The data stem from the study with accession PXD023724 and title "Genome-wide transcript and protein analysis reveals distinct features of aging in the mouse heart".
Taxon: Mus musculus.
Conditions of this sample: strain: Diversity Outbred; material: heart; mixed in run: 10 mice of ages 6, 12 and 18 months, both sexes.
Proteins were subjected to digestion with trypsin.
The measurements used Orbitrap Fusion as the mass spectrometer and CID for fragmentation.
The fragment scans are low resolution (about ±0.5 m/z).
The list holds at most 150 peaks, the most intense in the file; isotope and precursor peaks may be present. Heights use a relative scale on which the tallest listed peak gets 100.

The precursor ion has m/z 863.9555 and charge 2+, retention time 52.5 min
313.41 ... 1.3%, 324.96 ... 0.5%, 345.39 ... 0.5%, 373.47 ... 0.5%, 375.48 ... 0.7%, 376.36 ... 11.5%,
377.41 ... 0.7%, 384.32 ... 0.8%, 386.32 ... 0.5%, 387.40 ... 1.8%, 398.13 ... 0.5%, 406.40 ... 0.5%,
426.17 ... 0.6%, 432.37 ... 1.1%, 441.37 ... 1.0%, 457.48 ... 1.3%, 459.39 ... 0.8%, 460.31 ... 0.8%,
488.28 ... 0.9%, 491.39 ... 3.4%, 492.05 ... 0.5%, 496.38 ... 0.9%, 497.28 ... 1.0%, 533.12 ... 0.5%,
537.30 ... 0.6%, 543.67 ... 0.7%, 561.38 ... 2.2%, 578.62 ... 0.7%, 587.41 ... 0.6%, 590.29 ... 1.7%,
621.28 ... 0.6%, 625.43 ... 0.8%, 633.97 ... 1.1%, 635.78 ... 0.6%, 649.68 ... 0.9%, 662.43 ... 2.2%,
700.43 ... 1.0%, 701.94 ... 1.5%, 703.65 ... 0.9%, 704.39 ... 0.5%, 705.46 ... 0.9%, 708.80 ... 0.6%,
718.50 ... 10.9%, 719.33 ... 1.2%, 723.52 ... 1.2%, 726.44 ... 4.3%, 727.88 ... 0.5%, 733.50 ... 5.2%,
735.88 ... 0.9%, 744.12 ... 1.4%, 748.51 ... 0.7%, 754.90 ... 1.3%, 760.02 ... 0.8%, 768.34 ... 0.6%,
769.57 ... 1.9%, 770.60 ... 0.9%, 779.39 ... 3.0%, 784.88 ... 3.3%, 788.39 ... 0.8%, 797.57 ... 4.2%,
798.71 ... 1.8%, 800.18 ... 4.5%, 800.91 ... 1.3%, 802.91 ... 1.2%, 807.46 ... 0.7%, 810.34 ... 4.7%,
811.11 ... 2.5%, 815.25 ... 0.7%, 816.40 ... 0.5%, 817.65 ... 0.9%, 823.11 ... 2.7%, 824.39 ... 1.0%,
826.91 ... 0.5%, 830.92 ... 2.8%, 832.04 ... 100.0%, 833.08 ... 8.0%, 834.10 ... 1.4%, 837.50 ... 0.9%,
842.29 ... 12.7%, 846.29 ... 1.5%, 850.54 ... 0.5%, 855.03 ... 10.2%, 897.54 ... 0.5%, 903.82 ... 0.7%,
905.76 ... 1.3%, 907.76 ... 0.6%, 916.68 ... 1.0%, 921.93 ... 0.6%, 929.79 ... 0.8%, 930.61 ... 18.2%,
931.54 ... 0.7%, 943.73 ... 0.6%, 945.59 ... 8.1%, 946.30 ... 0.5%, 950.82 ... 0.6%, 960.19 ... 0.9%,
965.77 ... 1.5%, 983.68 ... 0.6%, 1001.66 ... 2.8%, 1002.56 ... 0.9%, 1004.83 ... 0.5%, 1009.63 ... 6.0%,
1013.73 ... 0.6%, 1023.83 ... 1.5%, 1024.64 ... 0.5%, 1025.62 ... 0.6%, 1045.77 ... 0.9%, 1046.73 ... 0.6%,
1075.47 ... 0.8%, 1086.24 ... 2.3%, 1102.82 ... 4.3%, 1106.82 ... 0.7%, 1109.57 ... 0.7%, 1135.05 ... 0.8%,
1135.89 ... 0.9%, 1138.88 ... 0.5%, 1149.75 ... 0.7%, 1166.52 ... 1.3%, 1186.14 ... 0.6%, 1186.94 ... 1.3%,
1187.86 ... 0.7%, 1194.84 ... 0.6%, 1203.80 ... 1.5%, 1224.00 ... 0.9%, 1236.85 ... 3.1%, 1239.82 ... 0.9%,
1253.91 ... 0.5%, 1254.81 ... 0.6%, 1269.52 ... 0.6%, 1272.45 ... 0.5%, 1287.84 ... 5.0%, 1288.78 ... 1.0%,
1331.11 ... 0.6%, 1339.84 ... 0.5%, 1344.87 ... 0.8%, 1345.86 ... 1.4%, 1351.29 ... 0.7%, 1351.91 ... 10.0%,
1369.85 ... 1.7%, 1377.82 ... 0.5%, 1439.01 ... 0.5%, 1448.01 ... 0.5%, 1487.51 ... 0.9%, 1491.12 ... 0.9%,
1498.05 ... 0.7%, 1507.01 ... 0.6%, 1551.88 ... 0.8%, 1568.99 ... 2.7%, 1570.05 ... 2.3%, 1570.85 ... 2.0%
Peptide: (+229.16)-M(+15.99)FTTAPDQVDK(+229.16)
ID confidence: firm, 99%
Not ruled out: none found
Modified residues: a TMT 6/10/11-plex tag on the N-terminus, oxidation on M1 and a TMT 6/10/11-plex tag on K11
Elemental formula: C70[13C]8H125N15[15N]2O24S
Monoisotopic mass: 1725.9013 Da
Precursor mass error: -2.8 ppm
Protein match: Ceruloplasmin (Cp, Q61147)
Position in protein: 594-604
Annotated peaks: 376.36 -> y1; 377.41 -> y1 13C; 491.39 -> y2; 718.50 -> y4; 719.33 -> y4 13C; 726.44 -> b4; 779.39 -> b5-H2O; 797.57 -> b5; 798.71 -> b5 13C; 855.03 -> prec-H2O++; 930.61 -> y6; 931.54 -> y6 13C; 1001.66 -> y7; 1002.56 -> y7 13C; 1009.63 -> b7; 1102.82 -> y8; 1236.85 -> b9; 1351.91 -> b10